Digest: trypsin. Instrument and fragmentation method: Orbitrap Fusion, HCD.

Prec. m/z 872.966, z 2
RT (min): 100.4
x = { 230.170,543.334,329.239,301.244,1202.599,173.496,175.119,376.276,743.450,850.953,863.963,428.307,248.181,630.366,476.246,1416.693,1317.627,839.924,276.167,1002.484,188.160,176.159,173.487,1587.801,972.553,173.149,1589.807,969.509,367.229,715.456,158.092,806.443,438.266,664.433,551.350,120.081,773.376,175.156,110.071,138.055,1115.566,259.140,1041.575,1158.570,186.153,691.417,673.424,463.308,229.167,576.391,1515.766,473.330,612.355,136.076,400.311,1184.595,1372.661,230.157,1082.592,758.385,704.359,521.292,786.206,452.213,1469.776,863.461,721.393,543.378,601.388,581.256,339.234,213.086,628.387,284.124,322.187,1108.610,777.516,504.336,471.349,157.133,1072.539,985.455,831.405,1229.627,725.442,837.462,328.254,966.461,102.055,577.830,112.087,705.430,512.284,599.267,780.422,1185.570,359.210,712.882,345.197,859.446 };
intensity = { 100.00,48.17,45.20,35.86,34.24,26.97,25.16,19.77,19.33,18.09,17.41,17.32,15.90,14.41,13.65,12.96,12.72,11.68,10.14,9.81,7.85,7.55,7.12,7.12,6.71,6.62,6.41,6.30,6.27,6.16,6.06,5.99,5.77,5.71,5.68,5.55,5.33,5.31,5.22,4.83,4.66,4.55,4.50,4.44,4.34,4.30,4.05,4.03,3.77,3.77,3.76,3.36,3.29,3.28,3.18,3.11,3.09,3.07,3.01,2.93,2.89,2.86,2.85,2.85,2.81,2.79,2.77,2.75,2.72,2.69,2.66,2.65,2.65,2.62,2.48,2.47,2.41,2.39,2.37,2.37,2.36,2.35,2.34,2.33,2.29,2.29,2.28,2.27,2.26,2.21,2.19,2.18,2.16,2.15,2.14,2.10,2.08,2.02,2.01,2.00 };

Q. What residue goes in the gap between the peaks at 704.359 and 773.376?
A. Gap 69.017: serine (S) with dehydration, residue mass 69.021.

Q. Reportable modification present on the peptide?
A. Yes (a TMT 6/10/11-plex tag on the N-terminus and dehydration on S8).

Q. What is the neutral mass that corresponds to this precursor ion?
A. Evaluating 2 × (m/z − 1.00728) gives 1743.917 Da.

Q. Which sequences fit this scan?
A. [+229.1629]-VVDSLQTS[-18.0106]LDAETR
Chance of being right: 85%
Runners-up: [+229.1629]-VVDSLQTSLD[-18.0106]AETR (confidence 5%)

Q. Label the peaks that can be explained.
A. {"102.055": "E immonium", "112.087": "R-NH3 immonium", "158.092": "y1-NH3", "175.119": "y1", "230.170": "cleaved tag", "259.140": "y2-NH3", "276.167": "y2", "301.244": "a1", "329.239": "b1", "400.311": "a2", "428.307": "b2", "476.246": "y4", "543.334": "b3", "612.355": "b4-H2O", "630.366": "b4", "704.359": "y6", "715.456": "a5", "725.442": "b5-H2O", "743.450": "b5", "773.376": "y7", "863.963": "parent-H2O²⁺", "972.553": "b7", "985.455": "y9-NH3", "1002.484": "y9", "1041.575": "b8", "1115.566": "y10", "1184.595": "y11-H2O", "1185.570": "y11-NH3", "1202.599": "y11", "1317.627": "y12", "1416.693": "y13", "1469.776": "b12"}

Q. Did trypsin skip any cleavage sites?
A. None.

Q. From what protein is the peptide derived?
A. Myosin-7 (MYH7, P79293), residues 1593 to 1606; number of other genes with the same peptide: 17.

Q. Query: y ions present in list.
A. y1, y2, y4, y6, y7, y9, y10, y11, y12 and y13.

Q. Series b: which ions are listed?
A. b1, b2, b3, b4, b5, b7, b8 and b12.